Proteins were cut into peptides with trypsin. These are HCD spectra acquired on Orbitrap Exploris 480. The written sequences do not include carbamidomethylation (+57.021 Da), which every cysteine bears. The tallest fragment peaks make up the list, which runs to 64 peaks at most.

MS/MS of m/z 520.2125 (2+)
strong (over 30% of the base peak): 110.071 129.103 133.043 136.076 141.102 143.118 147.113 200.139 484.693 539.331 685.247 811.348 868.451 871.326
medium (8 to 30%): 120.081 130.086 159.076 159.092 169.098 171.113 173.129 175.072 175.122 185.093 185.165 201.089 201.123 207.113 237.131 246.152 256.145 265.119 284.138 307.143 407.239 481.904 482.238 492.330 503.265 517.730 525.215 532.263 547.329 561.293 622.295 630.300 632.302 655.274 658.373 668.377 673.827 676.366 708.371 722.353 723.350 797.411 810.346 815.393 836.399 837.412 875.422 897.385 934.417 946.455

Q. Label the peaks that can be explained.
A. 147.113 y1, 307.143 y2, 525.215 y4, 685.247 y5, 871.326 y6, 484.693 y7++, 169.098 b2, 129.103 y1-H2O, 130.086 y1-NH3, 141.102 a2, 133.043 imm(C(cam)), 159.092 imm(W)

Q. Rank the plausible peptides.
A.
  APWCSMCK: 99%

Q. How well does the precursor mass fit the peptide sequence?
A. Against the calculated m/z of 520.2115, the error is +1.8 ppm.

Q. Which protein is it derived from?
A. Protein disulfide-isomerase A5 (Pdia5, Q921X9), residues 177 to 184.